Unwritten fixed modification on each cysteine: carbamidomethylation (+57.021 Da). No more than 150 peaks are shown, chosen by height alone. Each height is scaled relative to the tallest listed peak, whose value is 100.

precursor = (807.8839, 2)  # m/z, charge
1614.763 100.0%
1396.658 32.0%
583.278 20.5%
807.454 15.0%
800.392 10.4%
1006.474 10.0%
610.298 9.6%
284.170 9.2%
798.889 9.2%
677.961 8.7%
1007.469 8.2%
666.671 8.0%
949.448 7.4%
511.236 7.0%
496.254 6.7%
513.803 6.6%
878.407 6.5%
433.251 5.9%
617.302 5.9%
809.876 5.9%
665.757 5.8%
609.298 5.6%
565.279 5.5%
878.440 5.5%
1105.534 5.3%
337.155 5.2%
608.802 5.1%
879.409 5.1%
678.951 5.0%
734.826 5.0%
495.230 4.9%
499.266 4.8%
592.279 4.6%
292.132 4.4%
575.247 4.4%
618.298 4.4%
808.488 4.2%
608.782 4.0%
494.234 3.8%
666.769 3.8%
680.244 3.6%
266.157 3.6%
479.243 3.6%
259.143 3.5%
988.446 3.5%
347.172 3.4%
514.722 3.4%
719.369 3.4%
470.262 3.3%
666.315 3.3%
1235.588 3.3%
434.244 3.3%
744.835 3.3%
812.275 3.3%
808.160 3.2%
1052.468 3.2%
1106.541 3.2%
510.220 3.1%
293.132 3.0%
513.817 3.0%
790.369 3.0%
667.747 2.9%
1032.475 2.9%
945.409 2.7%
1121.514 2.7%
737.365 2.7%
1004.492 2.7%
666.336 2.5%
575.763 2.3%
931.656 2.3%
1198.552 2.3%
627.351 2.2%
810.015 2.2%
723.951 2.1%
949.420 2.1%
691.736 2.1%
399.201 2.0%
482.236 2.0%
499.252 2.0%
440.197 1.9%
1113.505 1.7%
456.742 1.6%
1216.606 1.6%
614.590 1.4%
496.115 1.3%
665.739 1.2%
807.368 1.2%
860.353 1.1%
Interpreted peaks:
m/z 284.170: y_2 +HK
m/z 399.201: y_3 +D
m/z 496.254: y_4 +P
m/z 583.278: y_5 +S
m/z 878.407: y_8 +ASH
m/z 949.448: y_9 +A
m/z 1006.474: y_10 +G
m/z 1105.534: y_11 +V
m/z 617.302: y_12++ +Q
m/z 1396.658: y_13 +Y
m/z 609.298: b_5
m/z 666.315: b_6 +G
m/z 737.365: b_7 +A
m/z 1032.475: b_10 +ASH
m/z 608.782: b_12++ +SP
m/z 734.826: b_14++ +DH
m/z 565.279: y_5-H2O
m/z 988.446: y_10-H2O
m/z 495.230: y_10-NH3++
m/z 592.279: b_5-NH3
m/z 790.369: b_8-H2O
m/z 1198.552: b_12-H2O
m/z 1004.492: a_10
m/z 798.889: precursor-H2O++
m/z 1614.763: precursor
m/z 879.409: y_8 iso1
m/z 1007.469: y_10 iso1
m/z 1106.541: y_11 iso1
Potential peptides:
#1 AFYQVGAASHSPDHK (99%)
Modified residues: none
Formula: C72H103N21O22
Precursor mass error: -3.3 ppm
Matched intensity: 55%
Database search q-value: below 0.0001
Order not shown by the fragments: A1-F2, A8-H10

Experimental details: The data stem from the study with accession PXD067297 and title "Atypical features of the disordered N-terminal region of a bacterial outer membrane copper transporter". The biological source of the sample is Caulobacter vibrioides NA1000. Sample details: strain: NA1000; medium: PYE. Digestion of the proteins employed trypsin. Measured on timsTOF Pro.